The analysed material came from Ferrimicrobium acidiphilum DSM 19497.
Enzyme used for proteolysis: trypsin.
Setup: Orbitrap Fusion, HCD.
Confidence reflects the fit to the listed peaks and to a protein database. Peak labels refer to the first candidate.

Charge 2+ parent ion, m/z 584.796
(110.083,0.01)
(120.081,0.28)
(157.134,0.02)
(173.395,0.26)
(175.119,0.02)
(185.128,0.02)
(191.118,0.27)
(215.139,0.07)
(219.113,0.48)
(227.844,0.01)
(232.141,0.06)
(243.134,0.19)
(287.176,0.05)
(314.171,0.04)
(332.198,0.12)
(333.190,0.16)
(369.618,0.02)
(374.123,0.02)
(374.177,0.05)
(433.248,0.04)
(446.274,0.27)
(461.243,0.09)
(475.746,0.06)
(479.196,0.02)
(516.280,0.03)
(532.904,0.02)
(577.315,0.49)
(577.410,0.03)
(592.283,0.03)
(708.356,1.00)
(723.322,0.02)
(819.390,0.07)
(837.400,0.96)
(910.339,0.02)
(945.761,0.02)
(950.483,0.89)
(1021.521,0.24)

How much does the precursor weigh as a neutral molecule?
Subtract 1.00728 from the m/z and multiply the result by 2: 1167.577 Da.

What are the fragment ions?
y6 708.36, y7 837.40, y8 950.48, y5 577.32, b2 219.11, imm(F) 120.08, a2 191.12, y4 446.27, y9 1021.52, int. LE 243.13, y3 333.19, b3 332.20, b4 461.24, y7-H2O 819.39, int. LT 215.14, y8++ 475.75, y2 232.14, int. LEM 374.18, int. ALE 314.17, a4 433.25, b5 592.28, int. AL-CO 157.13, int. AL 185.13, b6 723.32, y1 175.12

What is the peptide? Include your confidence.
FALEMMLTGR - 99%

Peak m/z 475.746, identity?
The signal at m/z 475.746 corresponds to y8++, namely the last 8 residues (LEMMLTGR), charge 2+.

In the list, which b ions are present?
b2, b3, b4, b5 and b6.

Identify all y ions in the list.
y1, y2, y3, y4, y5, y6, y7, y8 and y9.

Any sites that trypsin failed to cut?
Count: 0.